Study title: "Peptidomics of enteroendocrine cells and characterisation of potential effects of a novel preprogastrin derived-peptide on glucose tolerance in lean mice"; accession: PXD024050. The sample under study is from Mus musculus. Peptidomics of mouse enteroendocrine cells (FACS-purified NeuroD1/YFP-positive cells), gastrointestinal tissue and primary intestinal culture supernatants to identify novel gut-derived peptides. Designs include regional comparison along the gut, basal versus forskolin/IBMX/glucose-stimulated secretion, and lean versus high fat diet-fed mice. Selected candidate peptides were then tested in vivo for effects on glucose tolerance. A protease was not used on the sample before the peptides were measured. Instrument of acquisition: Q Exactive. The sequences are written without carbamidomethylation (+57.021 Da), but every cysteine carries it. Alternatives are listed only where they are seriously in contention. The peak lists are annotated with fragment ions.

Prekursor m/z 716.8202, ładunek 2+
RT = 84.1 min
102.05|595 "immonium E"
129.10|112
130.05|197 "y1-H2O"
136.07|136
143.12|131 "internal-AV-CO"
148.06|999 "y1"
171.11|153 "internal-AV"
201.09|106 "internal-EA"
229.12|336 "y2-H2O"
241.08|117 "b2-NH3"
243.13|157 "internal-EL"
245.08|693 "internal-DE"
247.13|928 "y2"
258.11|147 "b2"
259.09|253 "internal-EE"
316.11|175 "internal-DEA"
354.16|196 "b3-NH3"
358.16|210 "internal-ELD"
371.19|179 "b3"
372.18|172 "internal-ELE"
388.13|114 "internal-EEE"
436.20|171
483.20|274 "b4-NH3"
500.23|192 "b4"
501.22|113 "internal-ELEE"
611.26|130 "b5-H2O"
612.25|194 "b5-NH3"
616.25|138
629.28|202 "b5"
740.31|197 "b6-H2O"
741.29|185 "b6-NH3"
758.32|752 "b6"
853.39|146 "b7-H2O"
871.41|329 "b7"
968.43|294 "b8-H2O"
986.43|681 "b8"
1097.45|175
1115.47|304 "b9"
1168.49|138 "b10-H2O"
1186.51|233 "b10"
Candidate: QELEEELDEAVE
How sure: 99%
Modified residues: none
Elemental formula: C59H93N13O28
Calculated mass: 1431.6253 Da
Precursor mass error: +0.4 ppm
Explained intensity: 93%
Organism: Mus musculus